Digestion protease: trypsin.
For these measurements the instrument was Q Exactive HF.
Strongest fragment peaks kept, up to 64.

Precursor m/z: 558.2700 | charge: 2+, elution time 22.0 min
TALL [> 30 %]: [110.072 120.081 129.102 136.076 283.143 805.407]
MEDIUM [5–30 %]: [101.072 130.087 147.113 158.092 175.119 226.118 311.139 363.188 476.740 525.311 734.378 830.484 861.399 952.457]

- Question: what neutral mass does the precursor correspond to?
  The calculation (m/z − 1.00728) × 2 returns 1114.525 Da.

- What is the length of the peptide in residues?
  The peptide is 9 residues long.

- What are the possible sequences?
  YFANKETDK
Est. probability: 0.99

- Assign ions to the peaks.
  F immonium at 120.081; y1-H2O at 129.102; y1-NH3 at 130.087; Y immonium at 136.076; y1 at 147.113; a2 at 283.143; b2 at 311.139; y3 at 363.188; y8 2+ at 476.740; y7 at 805.407

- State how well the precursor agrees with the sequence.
  That is an error of -3.6 ppm, since the calculated m/z is 558.2720.